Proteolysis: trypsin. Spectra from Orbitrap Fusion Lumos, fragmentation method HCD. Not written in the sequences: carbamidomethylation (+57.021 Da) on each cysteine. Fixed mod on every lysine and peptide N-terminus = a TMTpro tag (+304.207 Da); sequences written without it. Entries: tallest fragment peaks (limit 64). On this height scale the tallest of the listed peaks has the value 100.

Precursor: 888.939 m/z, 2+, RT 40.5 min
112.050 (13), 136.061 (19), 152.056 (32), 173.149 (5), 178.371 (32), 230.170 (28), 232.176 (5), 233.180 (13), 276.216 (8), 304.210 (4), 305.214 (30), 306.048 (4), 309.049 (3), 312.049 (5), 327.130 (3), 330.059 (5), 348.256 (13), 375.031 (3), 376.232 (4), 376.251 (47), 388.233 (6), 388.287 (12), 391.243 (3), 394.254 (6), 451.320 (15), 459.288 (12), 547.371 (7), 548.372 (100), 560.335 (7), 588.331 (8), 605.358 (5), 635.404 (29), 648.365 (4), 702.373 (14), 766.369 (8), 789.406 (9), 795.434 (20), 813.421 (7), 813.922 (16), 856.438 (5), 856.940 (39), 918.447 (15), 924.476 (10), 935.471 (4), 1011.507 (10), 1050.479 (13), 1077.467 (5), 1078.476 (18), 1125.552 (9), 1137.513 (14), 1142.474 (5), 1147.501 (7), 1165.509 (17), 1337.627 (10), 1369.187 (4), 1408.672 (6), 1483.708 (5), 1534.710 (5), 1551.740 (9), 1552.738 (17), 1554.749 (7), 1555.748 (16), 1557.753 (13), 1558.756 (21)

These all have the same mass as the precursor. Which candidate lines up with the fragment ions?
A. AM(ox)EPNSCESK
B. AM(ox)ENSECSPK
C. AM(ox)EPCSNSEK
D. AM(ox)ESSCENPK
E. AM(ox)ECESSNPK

The answer is B.

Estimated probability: 99%
Fragment annotation: {"451.320": "y1+", "548.372": "y2+", "635.404": "y3+", "795.434": "y4+", "924.476": "y5+", "1011.507": "y6+", "1125.552": "y7+", "376.251": "b1+", "766.369": "b4+", "1142.474": "b7+", "1337.627": "y9-CH4SO+", "459.288": "b2-CH4SO+", "588.331": "b3-CH4SO+", "702.373": "b4-CH4SO+", "789.406": "b5-CH4SO+", "918.447": "b6-CH4SO+", "1078.476": "b7-CH4SO+", "1165.509": "b8-CH4SO+", "348.256": "a1+", "856.940": "precursor-CH4SO++", "305.214": "intact tag"}